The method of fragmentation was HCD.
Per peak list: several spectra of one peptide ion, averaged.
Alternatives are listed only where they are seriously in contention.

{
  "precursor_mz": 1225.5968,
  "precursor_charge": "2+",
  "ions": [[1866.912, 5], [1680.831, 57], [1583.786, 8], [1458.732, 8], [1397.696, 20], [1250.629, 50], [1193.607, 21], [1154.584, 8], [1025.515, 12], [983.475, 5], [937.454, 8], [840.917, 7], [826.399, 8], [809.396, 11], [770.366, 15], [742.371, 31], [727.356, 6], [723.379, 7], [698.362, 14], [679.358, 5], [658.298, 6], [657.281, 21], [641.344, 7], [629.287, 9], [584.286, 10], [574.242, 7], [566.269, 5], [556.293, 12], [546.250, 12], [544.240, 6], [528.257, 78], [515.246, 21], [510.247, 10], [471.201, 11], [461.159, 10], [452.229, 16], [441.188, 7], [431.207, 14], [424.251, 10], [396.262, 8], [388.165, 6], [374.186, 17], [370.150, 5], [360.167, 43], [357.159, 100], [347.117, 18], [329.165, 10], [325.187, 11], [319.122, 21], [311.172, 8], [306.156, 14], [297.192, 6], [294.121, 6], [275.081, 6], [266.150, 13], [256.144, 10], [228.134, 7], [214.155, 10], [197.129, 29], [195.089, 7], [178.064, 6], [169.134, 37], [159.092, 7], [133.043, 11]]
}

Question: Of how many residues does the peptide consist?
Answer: Number of residues: 23.

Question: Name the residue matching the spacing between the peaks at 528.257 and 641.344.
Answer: Subtraction gives 113.087, which matches the residue mass of leucine or isoleucine (L/I) (113.084).

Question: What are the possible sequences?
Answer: GGIPVC[+57.0215]WPWFGPAAQQGLPAHGF (almost certain, 99%)

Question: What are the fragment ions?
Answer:
y(3)+ 360.167
y(4)+ 431.207
y(5)+ 528.257
y(6)+ 641.344
y(7)+ 698.362
y(10)+ 1025.515
y(12)+ 1193.607
y(13)+ 1250.629
y(14)+ 1397.696
y(15)+ 1583.786
y(16)+ 1680.831
y(16)++ 840.917
y(17)+ 1866.912
b(3)+ 228.134
b(4)+ 325.187
b(6)+ 584.286
b(7)+ 770.366
y(8)-NH3+ 809.396
y(9)-NH3+ 937.454
a(4)+ 297.192
a(6)+ 556.293
a(7)+ 742.371
internal-PV-CO 169.134
internal-HG 195.089
internal-PV 197.129
internal-PAH 306.156
internal-C[+57.0215]W-CO 319.122
internal-C[+57.0215]W 347.117
internal-PVC[+57.0215] 357.159
imm(C(cam)) 133.043
imm(W) 159.092

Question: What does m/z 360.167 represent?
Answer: What appears at m/z 360.167 is y(3)+, namely the last 3 residues (HGF), charge 1+.

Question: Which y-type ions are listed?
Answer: y3, y4, y5, y6, y7, y10, y12, y13, y14, y15, y16 and y17.

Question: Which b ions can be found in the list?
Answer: b3, b4, b6 and b7.